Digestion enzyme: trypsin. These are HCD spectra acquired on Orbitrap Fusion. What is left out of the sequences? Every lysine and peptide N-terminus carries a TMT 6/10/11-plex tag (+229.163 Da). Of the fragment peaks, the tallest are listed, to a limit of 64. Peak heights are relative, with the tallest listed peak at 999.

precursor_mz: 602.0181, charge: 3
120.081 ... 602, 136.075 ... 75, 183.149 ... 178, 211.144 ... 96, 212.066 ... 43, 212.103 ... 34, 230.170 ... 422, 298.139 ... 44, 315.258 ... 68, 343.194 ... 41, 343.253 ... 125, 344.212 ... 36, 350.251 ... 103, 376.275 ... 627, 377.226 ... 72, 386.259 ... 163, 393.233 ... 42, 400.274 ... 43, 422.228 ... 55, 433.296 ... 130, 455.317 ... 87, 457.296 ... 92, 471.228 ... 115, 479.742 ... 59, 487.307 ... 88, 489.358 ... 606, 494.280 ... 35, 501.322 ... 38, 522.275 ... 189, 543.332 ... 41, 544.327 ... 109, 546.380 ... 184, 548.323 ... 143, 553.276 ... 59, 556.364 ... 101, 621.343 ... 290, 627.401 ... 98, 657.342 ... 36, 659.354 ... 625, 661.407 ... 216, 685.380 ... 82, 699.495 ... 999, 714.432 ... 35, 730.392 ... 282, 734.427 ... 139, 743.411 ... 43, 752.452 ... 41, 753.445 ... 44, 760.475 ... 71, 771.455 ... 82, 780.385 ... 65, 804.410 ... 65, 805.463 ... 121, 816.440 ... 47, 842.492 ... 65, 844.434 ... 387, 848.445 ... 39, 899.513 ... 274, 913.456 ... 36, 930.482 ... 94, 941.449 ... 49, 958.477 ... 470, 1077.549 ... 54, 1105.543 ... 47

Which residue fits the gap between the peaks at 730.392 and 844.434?
A gap of 114.042 fits asparagine (N), residue mass 114.043.

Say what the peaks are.
Imm-F: 120.081
PL-CO internal: 183.149
PL internal: 211.144
tag ion: 230.170
a1: 315.258
b1: 343.253
y4 2+: 350.251
y1: 376.275
b2: 400.274
b3: 487.307
y2: 489.358
b4: 544.327
b5: 659.354
y4: 699.495
b6: 730.392
a7: 816.440
b7: 844.434
a8: 930.482
b8-NH3: 941.449
b8: 958.477
a9: 1077.549
b9: 1105.543

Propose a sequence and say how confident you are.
{"IGSGDANNFPLLK": 0.99}

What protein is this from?
N-acetylneuraminate-9-phosphate synthase (Nans, Q9VG74), residues 128 to 140.

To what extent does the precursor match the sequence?
The theoretical value, m/z 602.0172, yields a relative error of +1.6 ppm.

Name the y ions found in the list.
y1, y2 and y4.

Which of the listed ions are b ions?
b1, b2, b3, b4, b5, b6, b7, b8 and b9.